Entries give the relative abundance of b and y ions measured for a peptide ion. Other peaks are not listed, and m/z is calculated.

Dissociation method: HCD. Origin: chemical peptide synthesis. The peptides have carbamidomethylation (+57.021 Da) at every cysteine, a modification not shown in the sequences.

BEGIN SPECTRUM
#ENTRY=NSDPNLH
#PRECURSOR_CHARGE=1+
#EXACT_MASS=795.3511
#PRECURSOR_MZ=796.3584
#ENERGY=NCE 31
156.077	410 "y1",
202.082	120 "b2",
269.161	290 "y2",
317.109	50 "b3",
383.204	70 "y3",
414.162	50 "b4",
480.257	1000 "y4",
528.205	130 "b5",
595.283	50 "y5",
641.289	280 "b6"
END SPECTRUM

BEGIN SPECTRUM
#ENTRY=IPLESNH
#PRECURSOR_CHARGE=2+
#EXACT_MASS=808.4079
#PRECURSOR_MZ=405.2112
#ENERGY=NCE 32
156.077	540 "y1",
211.144	320 "b2",
270.120	120 "y2",
348.669	1000 "y6^2",
357.152	300 "y3",
486.194	580 "y4",
599.278	790 "y5",
696.331	340 "y6"
END SPECTRUM

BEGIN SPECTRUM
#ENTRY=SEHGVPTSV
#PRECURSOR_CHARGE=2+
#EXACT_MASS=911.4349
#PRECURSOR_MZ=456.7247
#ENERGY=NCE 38
118.086	420 "y1",
205.118	420 "y2",
217.082	20 "b2",
304.145	20 "b6^2",
306.166	20 "y3",
354.141	250 "b3",
403.219	30 "y4",
411.162	1000 "b4",
510.231	710 "b5",
607.283	20 "b6"
END SPECTRUM

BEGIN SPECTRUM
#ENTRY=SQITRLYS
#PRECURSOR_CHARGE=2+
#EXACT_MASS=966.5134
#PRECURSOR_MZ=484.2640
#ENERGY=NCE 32
106.050	20 "y1",
216.098	720 "b2",
269.113	20 "y2",
293.669	20 "b5^2",
329.182	50 "b3",
430.230	10 "b4",
431.743	60 "b7^2",
538.298	170 "y4",
586.331	70 "b5",
639.346	750 "y5",
699.415	60 "b6",
752.430	1000 "y6",
862.478	10 "b7"
END SPECTRUM

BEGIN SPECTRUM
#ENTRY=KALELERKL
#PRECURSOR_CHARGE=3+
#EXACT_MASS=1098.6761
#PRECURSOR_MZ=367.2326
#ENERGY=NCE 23
132.102	170 "y1",
208.653	140 "y3^2",
313.223	30 "b3",
329.716	250 "y5^2",
394.237	130 "y6^2",
416.298	90 "y3",
442.266	100 "b4",
450.779	300 "y7^2",
484.798	90 "b8^2",
486.298	1000 "y8^2",
545.341	200 "y4",
658.425	180 "y5",
787.467	220 "y6"
END SPECTRUM